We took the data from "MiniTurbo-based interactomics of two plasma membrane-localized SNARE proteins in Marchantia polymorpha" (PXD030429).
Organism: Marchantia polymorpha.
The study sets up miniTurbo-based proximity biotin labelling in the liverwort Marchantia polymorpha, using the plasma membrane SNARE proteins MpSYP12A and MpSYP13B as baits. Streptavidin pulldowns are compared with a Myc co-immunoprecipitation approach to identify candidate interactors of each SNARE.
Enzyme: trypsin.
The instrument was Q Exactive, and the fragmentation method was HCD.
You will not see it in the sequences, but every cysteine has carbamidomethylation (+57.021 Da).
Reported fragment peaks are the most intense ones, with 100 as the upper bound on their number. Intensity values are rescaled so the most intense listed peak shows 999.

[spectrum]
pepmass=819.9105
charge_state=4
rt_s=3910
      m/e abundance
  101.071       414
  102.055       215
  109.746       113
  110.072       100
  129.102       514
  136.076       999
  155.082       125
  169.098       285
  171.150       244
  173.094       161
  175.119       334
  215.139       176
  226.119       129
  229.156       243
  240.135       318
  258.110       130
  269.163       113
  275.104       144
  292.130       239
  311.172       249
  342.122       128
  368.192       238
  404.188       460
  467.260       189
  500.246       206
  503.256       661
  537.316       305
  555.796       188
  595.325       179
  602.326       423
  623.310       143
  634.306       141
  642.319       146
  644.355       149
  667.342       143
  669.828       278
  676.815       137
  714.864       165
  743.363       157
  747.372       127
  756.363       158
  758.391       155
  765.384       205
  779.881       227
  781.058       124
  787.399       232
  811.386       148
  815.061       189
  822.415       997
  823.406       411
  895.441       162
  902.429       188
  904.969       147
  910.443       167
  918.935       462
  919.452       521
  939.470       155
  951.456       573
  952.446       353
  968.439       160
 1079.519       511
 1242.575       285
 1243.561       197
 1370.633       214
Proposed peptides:
1. VVKEEQGPAATATSAPAAAGVQYQEGYVVNDR [good, 90%]
Modifications: none
Chemical formula: C141H222N40O50
Precursor error: +2.1 ppm
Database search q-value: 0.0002
Observed mass: 3275.613 Da
Fragment matches:
101.071	immonium Q
102.055	immonium E
136.076	immonium Y
155.082	GP internal
169.098	PA internal
171.150	a2
173.094	AT internal
175.119	y1
226.119	GPA internal
240.135	PAA internal
258.110	EQ internal
292.130	QY internal
311.172	APAA internal
368.192	PAAAG internal
404.188	y3
467.260	PAAAGV internal
503.256	y4
555.796	b11^2+
602.326	y5
676.815	y11-H2O^2+
747.372	y6-H2O
765.384	y6
822.415	y7
910.443	y17-NH3^2+
918.935	y17^2+
951.456	y8
1079.519	y9
1242.575	y10
1370.633	y11